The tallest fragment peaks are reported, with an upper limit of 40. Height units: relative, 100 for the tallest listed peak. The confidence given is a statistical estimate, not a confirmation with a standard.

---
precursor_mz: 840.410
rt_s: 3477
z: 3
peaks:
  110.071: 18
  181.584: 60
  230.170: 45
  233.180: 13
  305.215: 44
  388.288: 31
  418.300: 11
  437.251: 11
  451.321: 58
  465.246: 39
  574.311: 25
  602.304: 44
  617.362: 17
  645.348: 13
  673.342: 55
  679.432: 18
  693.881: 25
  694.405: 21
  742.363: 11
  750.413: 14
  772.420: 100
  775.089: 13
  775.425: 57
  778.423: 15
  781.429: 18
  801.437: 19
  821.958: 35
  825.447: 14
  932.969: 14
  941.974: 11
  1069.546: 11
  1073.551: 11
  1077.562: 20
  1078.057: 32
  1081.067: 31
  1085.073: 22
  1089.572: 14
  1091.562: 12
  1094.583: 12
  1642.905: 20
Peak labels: 451.321 y(1), 305.215 tag ion, 694.405 y(3), 110.071 imm H, 825.447 y(4), 418.300 b(1)
Candidate sequences:
  (tmtpro)-LEK(tmtpro)S(ph)S(ph)DEHMNEK(tmtpro), probability 0.90
Mods: a TMTpro tag on the N-terminus, a TMTpro tag on K3, phosphorylation on S4, phosphorylation on S5 and a TMTpro tag on K12 | Calculated monoisotopic mass: 2518.1998 Da | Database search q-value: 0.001 | Protein's organism: Plasmodium falciparum | Precursor neutral mass: 2518.208 Da | Order not fixed by the main ion series: E2-H8, N10-E11

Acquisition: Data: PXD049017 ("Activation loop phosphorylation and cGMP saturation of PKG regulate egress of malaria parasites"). This one is from Plasmodium falciparum 3D7. Experimental condition: strain: 3D7; material: schizonts; treatment: compound 2 for 2 h then washout for 15 min; extract: phosphopeptides (SMOAC TiO2 and Fe-NTA), high pH reversed-phase fraction; tmt mix: PKG-GFP control, pkg T695A and pkg T695E lines (rapamycin treated), 3 biological x 2 technical replicates; fraction: 4. The enzyme used for digestion was trypsin. Fragmentation was carried out by HCD, with Orbitrap Eclipse as the instrument.